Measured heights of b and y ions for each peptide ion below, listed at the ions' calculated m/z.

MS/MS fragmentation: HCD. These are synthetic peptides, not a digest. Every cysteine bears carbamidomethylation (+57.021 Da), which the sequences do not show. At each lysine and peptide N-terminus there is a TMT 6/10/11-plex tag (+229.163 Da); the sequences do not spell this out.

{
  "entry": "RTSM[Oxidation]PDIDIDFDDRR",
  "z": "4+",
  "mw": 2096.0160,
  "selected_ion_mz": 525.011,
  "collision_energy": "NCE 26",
  "peakList": [[166.114, 67, "y2++"], [223.627, 50, "y3++"], [354.675, 100, "y5++"], [468.730, 50, "y7++"], [581.292, 50, "b8++"], [695.348, 50, "b10++"]]
}

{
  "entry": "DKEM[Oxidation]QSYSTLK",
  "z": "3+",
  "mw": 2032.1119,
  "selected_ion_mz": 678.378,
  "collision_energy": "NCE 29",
  "peakList": [[345.197, 3, "b1"], [376.276, 4, "y1"], [416.252, 4, "b3++"], [489.360, 3, "y2"], [489.770, 1, "b4++"], [553.799, 3, "b5++"], [590.407, 3, "y3"], [597.315, 5, "b6++"], [677.440, 6, "y4"], [678.847, 100, "b7++"], [722.363, 2, "b8++"], [772.887, 2, "b9++"], [829.429, 1, "b10++"], [840.503, 2, "y5"], [844.968, 2, "y10++"], [927.535, 2, "y6"]]
}

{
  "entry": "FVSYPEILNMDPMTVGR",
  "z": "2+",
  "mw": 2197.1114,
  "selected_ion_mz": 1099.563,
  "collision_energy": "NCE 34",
  "peakList": [[175.119, 3, "y1"], [232.140, 2, "y2"], [331.209, 1, "y3"], [377.239, 20, "b1"], [432.257, 2, "y4"], [476.307, 17, "b2"], [563.339, 20, "b3"], [660.350, 100, "y6"], [726.402, 19, "b4"], [775.377, 2, "y7"], [906.417, 1, "y8"], [952.498, 6, "b6"], [1020.460, 2, "y9"], [1065.582, 5, "b7"], [1133.544, 3, "y10"], [1178.666, 3, "b8"], [1246.628, 2, "y11"], [1292.709, 2, "b9"], [1472.724, 12, "y13"], [1538.776, 10, "b11"], [1635.787, 1, "y14"], [1722.819, 3, "y15"], [1821.887, 1, "y16"]]
}

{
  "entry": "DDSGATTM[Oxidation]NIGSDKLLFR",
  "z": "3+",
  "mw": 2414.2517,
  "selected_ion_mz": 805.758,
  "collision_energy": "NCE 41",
  "peakList": [[175.119, 80, "y1"], [322.187, 19, "y2"], [345.197, 44, "b1"], [435.271, 14, "y3"], [453.310, 95, "y5++"], [460.224, 100, "b2"], [510.824, 12, "y6++"], [547.256, 21, "b3"], [548.355, 14, "y4"], [554.340, 5, "y7++"], [582.851, 15, "y8++"], [604.278, 65, "b4"], [639.393, 11, "y9++"], [675.315, 76, "b5"], [696.414, 13, "y10++"], [776.362, 34, "b6"], [877.410, 21, "b7"], [905.613, 26, "y5"], [1107.672, 6, "y7"], [1164.694, 31, "y8"], [1277.778, 6, "y9"], [1391.821, 5, "y10"]]
}

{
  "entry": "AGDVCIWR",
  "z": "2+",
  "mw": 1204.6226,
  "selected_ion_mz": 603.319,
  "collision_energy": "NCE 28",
  "peakList": [[175.119, 41, "y1"], [301.207, 12, "b1"], [358.229, 3, "b2"], [361.198, 5, "y2"], [473.256, 100, "b3"], [572.324, 11, "b4"], [634.313, 4, "y4"], [732.355, 25, "b5"], [733.381, 86, "y5"], [845.439, 41, "b6"], [905.430, 12, "y7"], [1031.518, 15, "b7"]]
}

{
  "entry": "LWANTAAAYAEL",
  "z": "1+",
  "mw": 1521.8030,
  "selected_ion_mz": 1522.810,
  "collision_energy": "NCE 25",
  "peakList": [[343.254, 10, "b1"], [529.334, 19, "b2"], [600.371, 22, "b3"], [714.414, 23, "b4"], [815.461, 33, "b5"], [886.498, 53, "b6"], [923.447, 1, "y9"], [957.536, 74, "b7"], [1028.573, 100, "b8"], [1180.563, 5, "y11"], [1191.636, 76, "b9"], [1262.673, 54, "b10"], [1391.716, 54, "b11"]]
}

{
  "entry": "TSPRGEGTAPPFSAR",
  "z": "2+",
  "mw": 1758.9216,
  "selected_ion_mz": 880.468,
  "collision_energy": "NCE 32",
  "peakList": [[175.119, 100, "y1"], [592.317, 20, "b10++"], [671.404, 40, "b4"], [671.847, 60, "y13++"], [674.362, 60, "y6"], [714.378, 20, "b12++"], [757.894, 20, "b13++"], [793.412, 60, "b14++"], [857.468, 80, "b6"], [903.468, 80, "y9"], [1086.574, 60, "b9"], [1089.532, 40, "y11"], [1585.817, 60, "b14"]]
}

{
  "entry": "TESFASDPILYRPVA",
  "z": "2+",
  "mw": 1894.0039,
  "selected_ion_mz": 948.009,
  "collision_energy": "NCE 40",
  "peakList": [[189.123, 1, "y2"], [286.176, 13, "y3"], [442.277, 5, "y4"], [605.341, 3, "y5"], [718.425, 3, "y6"], [765.398, 7, "b5"], [805.425, 2, "b12++"], [852.430, 6, "b6"], [928.561, 100, "y8"], [967.457, 46, "b7"], [1064.510, 2, "b8"], [1130.620, 1, "y10"], [1177.594, 5, "b9"], [1290.678, 1, "b10"]]
}

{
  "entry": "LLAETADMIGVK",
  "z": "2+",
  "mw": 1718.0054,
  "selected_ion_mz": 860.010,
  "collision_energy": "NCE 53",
  "peakList": [[343.254, 100, "b1"], [376.276, 21, "y1"], [456.338, 50, "b2"], [475.344, 4, "y2"], [527.375, 23, "b3"], [532.366, 9, "y3"], [645.450, 2, "y4"], [656.418, 16, "b4"], [757.466, 5, "b5"], [828.503, 1, "b6"], [943.530, 10, "b7"]]
}

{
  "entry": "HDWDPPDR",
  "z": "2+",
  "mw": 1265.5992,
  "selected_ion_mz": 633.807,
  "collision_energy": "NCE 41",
  "peakList": [[175.119, 49, "y1"], [290.146, 5, "y2"], [367.229, 11, "b1"], [387.199, 7, "y3"], [392.185, 2, "b4++"], [482.256, 31, "b2"], [484.251, 100, "y4"], [668.335, 6, "b3"], [783.362, 34, "b4"]]
}

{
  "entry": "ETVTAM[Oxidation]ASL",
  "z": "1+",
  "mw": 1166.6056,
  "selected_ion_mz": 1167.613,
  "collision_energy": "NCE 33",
  "peakList": [[219.134, 2, "y2"], [359.213, 38, "b1"], [437.206, 2, "y4"], [460.260, 60, "b2"], [559.329, 79, "b3"], [660.377, 90, "b4"], [731.414, 100, "b5"], [878.449, 35, "b6"], [949.486, 21, "b7"], [1036.518, 13, "b8"]]
}

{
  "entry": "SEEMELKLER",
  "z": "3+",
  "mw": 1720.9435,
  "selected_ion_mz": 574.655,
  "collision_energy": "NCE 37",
  "peakList": [[175.119, 100, "y1"], [304.162, 6, "y2"], [317.202, 10, "b1"], [387.755, 4, "y4++"], [417.246, 9, "y3"], [444.297, 38, "y5++"], [446.245, 21, "b2"], [508.819, 5, "y6++"], [574.339, 49, "y7++"], [638.860, 18, "y8++"], [653.360, 71, "b7++"], [703.382, 11, "y9++"], [706.328, 23, "b4"], [709.902, 25, "b8++"], [774.423, 66, "b9++"], [835.370, 35, "b5"], [887.588, 3, "y5"], [948.455, 8, "b6"], [1016.630, 3, "y6"], [1147.671, 3, "y7"], [1276.713, 1, "y8"], [1405.756, 1, "y9"]]
}